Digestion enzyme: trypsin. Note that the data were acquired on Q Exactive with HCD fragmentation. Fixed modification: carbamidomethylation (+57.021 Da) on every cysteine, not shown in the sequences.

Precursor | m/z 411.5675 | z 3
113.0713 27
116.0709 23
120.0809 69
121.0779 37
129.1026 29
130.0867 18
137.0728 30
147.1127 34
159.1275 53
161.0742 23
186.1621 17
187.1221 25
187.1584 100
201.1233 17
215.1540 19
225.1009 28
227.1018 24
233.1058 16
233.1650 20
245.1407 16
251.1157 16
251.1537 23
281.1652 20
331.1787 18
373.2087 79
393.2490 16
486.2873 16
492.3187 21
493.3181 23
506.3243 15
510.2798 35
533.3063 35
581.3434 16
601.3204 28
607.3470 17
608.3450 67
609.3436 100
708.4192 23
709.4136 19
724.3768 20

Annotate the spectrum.
  147.1127 y1 +K
  373.2087 y3 +PE
  486.2873 y4 +L
  601.3204 y5 +D
  533.3063 b5
  129.1026 y1-18
  130.0867 y1-17
  331.1787 b3-18

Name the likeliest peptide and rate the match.
KYGIAVDLPEK 99%

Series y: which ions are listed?
y1, y3, y4 and y5.

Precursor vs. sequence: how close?
The error is -0.5 ppm, given a calculated m/z of 411.5677.

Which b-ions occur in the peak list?
b5.

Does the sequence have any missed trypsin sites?
Missed after K1; count 1.